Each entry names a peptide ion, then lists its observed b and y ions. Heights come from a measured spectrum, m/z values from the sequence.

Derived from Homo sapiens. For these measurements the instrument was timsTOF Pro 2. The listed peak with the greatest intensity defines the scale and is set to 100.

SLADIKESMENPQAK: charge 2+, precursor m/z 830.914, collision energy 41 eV
387.187 <71.6> (b4)
443.261 <80.0> (y4)
500.271 <76.9> (b5)
557.304 <33.7> (y5)
686.347 <54.7> (y6)
757.409 <10.5> (b7)
844.441 <27.4> (b8)
904.419 <9.5> (y8)
1033.462 <100.0> (y9)
1161.557 <65.3> (y10)
1218.567 <18.9> (b11)
1274.641 <55.8> (y11)

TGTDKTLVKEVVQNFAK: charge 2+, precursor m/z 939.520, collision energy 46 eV
375.151 <44.1> (b4)
479.261 <33.6> (y4)
503.246 <100.0> (b5)
604.294 <42.7> (b6)
607.320 <53.1> (y5)
706.388 <42.0> (y6)
717.378 <25.9> (b7)
805.457 <35.0> (y7)
816.446 <29.4> (b8)
934.499 <39.9> (y8)
944.541 <49.7> (b9)
1062.594 <14.0> (y9)
1073.584 <39.2> (b10)
1161.663 <44.8> (y10)
1172.652 <41.3> (b11)
1271.721 <31.5> (b12)
1274.747 <89.5> (y11)
1375.794 <43.4> (y12)
1399.779 <42.0> (b13)
1660.891 <25.9> (b15)

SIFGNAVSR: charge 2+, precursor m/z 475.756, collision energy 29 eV
262.151 <56.5> (y2)
361.219 <25.3> (y3)
432.257 <70.0> (y4)
519.256 <40.6> (b5)
546.299 <52.9> (y5)
603.321 <46.5> (y6)
689.362 <31.8> (b7)
750.389 <100.0> (y7)

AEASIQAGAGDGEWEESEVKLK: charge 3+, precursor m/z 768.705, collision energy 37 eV
201.087 <52.5> (b2)
260.197 <28.5> (y2)
272.124 <77.2> (b3)
359.156 <89.3> (b4)
388.292 <53.8> (y3)
416.742 <78.5> (y7^2+)
472.240 <48.1> (b5)
487.360 <72.2> (y4)
574.303 <65.8> (y9^2+)
600.299 <24.7> (b6)
616.403 <27.2> (y5)
667.335 <43.0> (y11^2+)
671.336 <50.6> (b7)
703.435 <43.0> (y6)
724.849 <43.0> (y12^2+)
728.357 <34.8> (b8)
753.360 <51.9> (y13^2+)
788.878 <62.0> (y14^2+)
817.389 <100.0> (y15^2+)
832.477 <27.2> (y7)
852.907 <88.0> (y16^2+)
916.937 <32.3> (y17^2+)
961.520 <23.4> (y8)
971.443 <23.4> (b11)
973.479 <44.9> (y18^2+)
1016.995 <53.8> (y19^2+)
1052.513 <39.9> (y20^2+)
1147.599 <42.4> (y9)
1157.507 <39.2> (b13)
1333.663 <22.2> (y11)
1343.586 <5.7> (b14)
1576.749 <17.1> (y14)
1633.770 <13.9> (y15)

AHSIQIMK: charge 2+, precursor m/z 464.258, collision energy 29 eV
209.103 <52.2> (b2)
278.153 <63.4> (y2)
296.135 <55.6> (b3)
391.237 <40.7> (y3)
409.219 <61.7> (b4)
519.296 <49.1> (y4)
537.278 <99.3> (b5)
632.380 <46.4> (y5)
650.362 <48.5> (b6)
719.412 <100.0> (y6)
781.403 <15.9> (b7)
856.471 <14.2> (y7)

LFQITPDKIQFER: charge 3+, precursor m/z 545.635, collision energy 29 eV
261.160 <52.3> (b2)
389.218 <34.7> (b3)
451.230 <67.0> (y3)
468.251 <56.5> (y7^2+)
516.777 <47.1> (y8^2+)
567.301 <67.6> (y9^2+)
579.289 <34.7> (y4)
603.350 <52.3> (b5)
623.843 <37.6> (y10^2+)
687.872 <100.0> (y11^2+)
692.373 <88.2> (y5)
761.407 <45.9> (y12^2+)
820.468 <21.8> (y6)
935.495 <24.7> (y7)
943.525 <20.6> (b8)
1032.547 <41.2> (y8)
1133.595 <34.1> (y9)
1246.679 <42.4> (y10)

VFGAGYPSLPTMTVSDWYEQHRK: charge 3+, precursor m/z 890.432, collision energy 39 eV
304.166 <31.7> (b3)
375.203 <50.5> (b4)
432.224 <30.6> (b5)
440.273 <24.7> (y3)
568.331 <38.7> (y4)
595.287 <98.4> (b6)
624.791 <47.9> (y9^2+)
692.340 <75.8> (b7)
724.849 <21.0> (y11^2+)
889.420 <36.5> (y14^2+)
892.456 <18.8> (b9)
989.478 <52.1> (y16^2+)
1038.004 <100.0> (y17^2+)
1119.536 <81.7> (y18^2+)
1148.047 <27.4> (y19^2+)
1183.565 <71.5> (y20^2+)
1184.041 <44.6> (b21^2+)
1212.076 <34.9> (y21^2+)
1248.576 <22.0> (y9)
1347.644 <27.4> (y10)
1623.772 <28.5> (b16)

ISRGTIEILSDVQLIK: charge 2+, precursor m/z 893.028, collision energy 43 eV
260.197 <80.0> (y2)
373.281 <43.8> (y3)
600.408 <20.9> (y5)
757.420 <79.1> (b7)
802.467 <64.7> (y7)
915.551 <49.5> (y8)
983.588 <44.8> (b9)
1070.620 <100.0> (b10)
1185.647 <51.4> (b11)
1284.716 <27.6> (b12)
1412.774 <62.8> (b13)
1525.858 <84.8> (b14)

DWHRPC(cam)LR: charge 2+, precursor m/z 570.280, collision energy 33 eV
288.203 <46.9> (y2)
302.114 <54.2> (b2)
439.172 <5.5> (b3)
545.286 <100.0> (y4)
595.274 <48.2> (b4)
701.388 <31.1> (y5)
852.357 <46.3> (b6)
965.441 <75.6> (b7)